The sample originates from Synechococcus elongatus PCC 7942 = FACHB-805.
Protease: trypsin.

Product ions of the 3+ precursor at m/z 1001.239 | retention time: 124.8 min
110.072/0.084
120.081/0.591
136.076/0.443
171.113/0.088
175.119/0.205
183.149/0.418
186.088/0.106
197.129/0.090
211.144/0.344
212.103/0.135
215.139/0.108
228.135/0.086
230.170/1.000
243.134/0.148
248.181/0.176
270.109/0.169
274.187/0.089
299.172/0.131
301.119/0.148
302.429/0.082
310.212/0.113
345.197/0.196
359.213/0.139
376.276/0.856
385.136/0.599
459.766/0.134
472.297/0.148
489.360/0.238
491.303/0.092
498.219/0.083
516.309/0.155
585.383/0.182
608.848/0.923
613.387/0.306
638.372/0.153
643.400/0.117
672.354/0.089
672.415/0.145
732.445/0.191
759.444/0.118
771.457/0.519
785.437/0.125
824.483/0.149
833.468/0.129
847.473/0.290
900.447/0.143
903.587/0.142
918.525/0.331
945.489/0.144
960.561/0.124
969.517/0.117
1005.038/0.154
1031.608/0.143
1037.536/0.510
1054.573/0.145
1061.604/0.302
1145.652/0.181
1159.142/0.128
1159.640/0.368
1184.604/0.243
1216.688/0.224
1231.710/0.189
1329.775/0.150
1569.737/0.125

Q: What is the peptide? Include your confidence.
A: (+229.16)-VNSLQFLNALLEAQGITLDNELK(+229.16) (prob. 0.99)

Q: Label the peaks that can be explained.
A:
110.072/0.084 ?
120.081/0.591 imm(F)
136.076/0.443 ?
171.113/0.088 ?
175.119/0.205 ?
183.149/0.418 ?
186.088/0.106 ?
197.129/0.090 ?
211.144/0.344 ?
212.103/0.135 ?
215.139/0.108 ?
228.135/0.086 ?
230.170/1.000 whole tag
243.134/0.148 ?
248.181/0.176 ?
270.109/0.169 ?
274.187/0.089 ?
299.172/0.131 int(LNA)
301.119/0.148 ?
302.429/0.082 ?
310.212/0.113 ?
345.197/0.196 ?
359.213/0.139 ?
376.276/0.856 y1
385.136/0.599 ?
459.766/0.134 ?
472.297/0.148 ?
489.360/0.238 y2
491.303/0.092 ?
498.219/0.083 ?
516.309/0.155 ?
585.383/0.182 ?
608.848/0.923 ?
613.387/0.306 ?
638.372/0.153 ?
643.400/0.117 b4
672.354/0.089 ?
672.415/0.145 ?
732.445/0.191 y4
759.444/0.118 ?
771.457/0.519 b5
785.437/0.125 ?
824.483/0.149 ?
833.468/0.129 ?
847.473/0.290 y5
900.447/0.143 ?
903.587/0.142 ?
918.525/0.331 b6
945.489/0.144 ?
960.561/0.124 y6
969.517/0.117 ?
1005.038/0.154 ?
1031.608/0.143 b7
1037.536/0.510 ?
1054.573/0.145 ?
1061.604/0.302 y7
1145.652/0.181 b8
1159.142/0.128 ?
1159.640/0.368 ?
1184.604/0.243 ?
1216.688/0.224 b9
1231.710/0.189 y9
1329.775/0.150 b10
1569.737/0.125 ?

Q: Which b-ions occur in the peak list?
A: b4, b5, b6, b7, b8, b9 and b10.

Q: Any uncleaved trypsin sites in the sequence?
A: None.

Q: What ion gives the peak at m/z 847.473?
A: The signal at m/z 847.473 corresponds to y5, namely the last 5 residues (DNELK), charge 1+.

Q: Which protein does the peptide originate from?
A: SpoVT-AbrB domain-containing protein (Synpcc7942_2255, Q31KY4), residues 48 to 70.